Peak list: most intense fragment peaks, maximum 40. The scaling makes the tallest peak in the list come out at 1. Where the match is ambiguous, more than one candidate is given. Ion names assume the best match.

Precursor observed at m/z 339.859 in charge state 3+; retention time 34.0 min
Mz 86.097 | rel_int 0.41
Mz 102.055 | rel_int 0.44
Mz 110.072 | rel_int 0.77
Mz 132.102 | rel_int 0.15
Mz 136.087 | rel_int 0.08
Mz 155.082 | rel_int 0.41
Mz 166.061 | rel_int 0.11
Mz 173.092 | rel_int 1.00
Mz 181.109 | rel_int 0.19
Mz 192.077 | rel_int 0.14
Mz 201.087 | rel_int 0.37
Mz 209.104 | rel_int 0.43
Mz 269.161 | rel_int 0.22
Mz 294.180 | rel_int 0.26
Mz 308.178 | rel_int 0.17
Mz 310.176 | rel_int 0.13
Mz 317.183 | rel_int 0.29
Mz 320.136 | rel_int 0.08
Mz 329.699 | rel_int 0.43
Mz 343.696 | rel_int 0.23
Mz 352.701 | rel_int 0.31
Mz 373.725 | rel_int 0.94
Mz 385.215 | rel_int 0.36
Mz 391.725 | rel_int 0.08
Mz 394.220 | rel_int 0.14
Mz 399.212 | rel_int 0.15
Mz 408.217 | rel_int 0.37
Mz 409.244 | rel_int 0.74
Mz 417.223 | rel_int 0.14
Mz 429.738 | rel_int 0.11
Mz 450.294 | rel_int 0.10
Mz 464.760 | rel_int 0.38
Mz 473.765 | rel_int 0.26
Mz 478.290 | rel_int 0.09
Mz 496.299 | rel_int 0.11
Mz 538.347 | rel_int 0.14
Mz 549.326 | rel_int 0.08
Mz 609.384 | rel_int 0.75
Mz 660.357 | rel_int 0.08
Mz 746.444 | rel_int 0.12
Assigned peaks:
y1 +L: 132.102
y2 +H: 269.161
y4 +RI: 538.347
y5 +A: 609.384
y6 +H: 746.444
y6(2+): 373.725
y7(2+) +A: 409.244
y8(2+) +E: 473.765
b2 +AE: 201.087
y8-18(2+): 464.760
a2: 173.092
int(AH-28): 181.109
int(AH): 209.104
int(HARI): 478.290
imm(L/I): 86.097
imm(E): 102.055
imm(H): 110.072
Possible peptides:
* AEAHARIHL (0.99)
PTMs: none; Molecular formula: C44H72N16O12; Theoretical neutral mass: 1016.5516 Da; Intensity explained: 63%; Taxon: Homo sapiens; Observed mass: 1016.555 Da; Order not shown by the fragments: R6-I7

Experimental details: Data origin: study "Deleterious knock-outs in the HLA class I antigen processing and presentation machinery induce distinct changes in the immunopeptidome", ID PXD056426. The specimen is from Homo sapiens. Conditions of this sample: strain: HAP1; material: cultured cells; extract: HLA class I immunopeptides (W6/32 immunoprecipitation). Note that the peptides were measured with no protease digestion. Mass spectrometer Q Exactive HF, fragmentation HCD.